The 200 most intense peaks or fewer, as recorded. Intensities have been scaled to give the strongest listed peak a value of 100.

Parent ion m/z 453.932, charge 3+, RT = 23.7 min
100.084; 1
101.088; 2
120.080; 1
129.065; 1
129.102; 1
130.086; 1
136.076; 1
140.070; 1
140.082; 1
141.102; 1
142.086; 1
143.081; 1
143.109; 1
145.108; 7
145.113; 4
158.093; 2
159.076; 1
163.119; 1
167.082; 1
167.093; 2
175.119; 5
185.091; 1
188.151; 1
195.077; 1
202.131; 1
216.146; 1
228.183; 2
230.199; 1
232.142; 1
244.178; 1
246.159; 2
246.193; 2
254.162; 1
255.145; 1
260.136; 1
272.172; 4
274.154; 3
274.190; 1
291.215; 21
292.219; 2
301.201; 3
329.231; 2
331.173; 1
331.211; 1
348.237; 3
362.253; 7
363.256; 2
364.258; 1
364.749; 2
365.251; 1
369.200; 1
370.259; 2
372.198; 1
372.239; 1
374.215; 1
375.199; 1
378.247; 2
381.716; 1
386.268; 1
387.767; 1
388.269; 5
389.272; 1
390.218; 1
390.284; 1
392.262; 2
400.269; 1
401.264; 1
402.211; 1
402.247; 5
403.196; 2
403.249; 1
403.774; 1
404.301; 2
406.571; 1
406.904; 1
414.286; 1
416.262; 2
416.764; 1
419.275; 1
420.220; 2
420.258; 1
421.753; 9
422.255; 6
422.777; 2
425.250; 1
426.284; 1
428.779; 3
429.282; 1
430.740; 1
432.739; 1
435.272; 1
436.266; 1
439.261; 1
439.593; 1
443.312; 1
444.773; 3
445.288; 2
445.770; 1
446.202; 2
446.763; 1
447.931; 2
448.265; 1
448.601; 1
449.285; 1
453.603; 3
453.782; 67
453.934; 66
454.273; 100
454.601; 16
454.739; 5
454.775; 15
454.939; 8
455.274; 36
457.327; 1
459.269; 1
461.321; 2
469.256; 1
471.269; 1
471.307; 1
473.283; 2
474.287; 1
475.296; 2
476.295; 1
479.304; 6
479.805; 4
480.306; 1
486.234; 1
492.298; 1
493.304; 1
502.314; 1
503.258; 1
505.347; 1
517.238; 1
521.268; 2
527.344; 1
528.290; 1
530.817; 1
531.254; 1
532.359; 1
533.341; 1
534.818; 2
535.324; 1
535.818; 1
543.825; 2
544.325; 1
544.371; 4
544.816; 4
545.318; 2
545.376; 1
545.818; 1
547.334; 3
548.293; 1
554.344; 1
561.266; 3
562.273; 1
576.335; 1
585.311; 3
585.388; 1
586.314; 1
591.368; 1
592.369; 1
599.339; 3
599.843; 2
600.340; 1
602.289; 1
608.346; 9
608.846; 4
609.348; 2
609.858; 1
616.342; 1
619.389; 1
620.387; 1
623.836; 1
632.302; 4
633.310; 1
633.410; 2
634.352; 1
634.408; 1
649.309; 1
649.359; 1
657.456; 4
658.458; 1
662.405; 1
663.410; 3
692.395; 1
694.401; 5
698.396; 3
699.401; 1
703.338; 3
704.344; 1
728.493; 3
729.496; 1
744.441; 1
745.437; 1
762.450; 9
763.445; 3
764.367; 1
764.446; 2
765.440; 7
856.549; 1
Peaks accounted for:
m/z 175.119: y1
m/z 272.172: y2
m/z 544.371: y3
m/z 657.456: y4
m/z 329.231: y4^2+
m/z 728.493: y5
m/z 364.749: y5^2+
m/z 400.269: y6^2+
m/z 856.549: y7
m/z 428.779: y7^2+
m/z 479.304: y8^2+
m/z 543.825: y9^2+
m/z 274.154: b1
m/z 403.196: b2
m/z 561.266: b4
m/z 632.302: b5
m/z 703.338: b6
m/z 544.816: b8^2+
m/z 158.093: y1-NH3
m/z 254.162: y2-H2O
m/z 255.145: y2-NH3
m/z 527.344: y3-NH3
m/z 534.818: y9-H2O^2+
m/z 486.234: b3-H2O
m/z 246.159: a1
m/z 375.199: a2
m/z 447.931: p-H2O^3+
m/z 453.934: p^3+
m/z 457.327: ALK[+144.1021] internal
m/z 145.108: cleaved tag
m/z 365.251: y5^2+ 13C
m/z 429.282: y7^2+ 13C
m/z 448.265: p-H2O^3+ 13C
m/z 448.601: p-H2O^3+ 13C2
m/z 454.273: p^3+ 13C
m/z 479.805: y8^2+ 13C
m/z 480.306: y8^2+ 13C2
m/z 535.324: y9-H2O^2+ 13C
m/z 544.325: y9^2+ 13C
m/z 545.318: b8^2+ 13C
m/z 545.376: y3 13C
m/z 545.818: b8^2+ 13C2
m/z 562.273: b4 13C
m/z 633.310: b5 13C
m/z 658.458: y4 13C
m/z 704.344: b6 13C
m/z 729.496: y5 13C
Peptide call: [+144.1021]-EETGAALK[+144.1021]PR
Confidence: firm, 99%
Lower-ranked matches: none
PTMs: an iTRAQ 4-plex tag on the N-terminus and an iTRAQ 4-plex tag on K8; Elemental formula: C53[13C]6H102N16[15N]2O18; Explained intensity: 39%; From protein: Collagen alpha-1(XVIII) chain (COL18A1, P39060); Organism: Homo sapiens

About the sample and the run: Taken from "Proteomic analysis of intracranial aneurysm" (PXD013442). Taxon: Homo sapiens. Sample details: material: brain vessel tissue; groups in itraq mix: control and three intracranial aneurysm subgroups (pooled). Digestion of the proteins employed trypsin. Tandem mass spectra were obtained on LTQ Orbitrap by means of HCD fragmentation.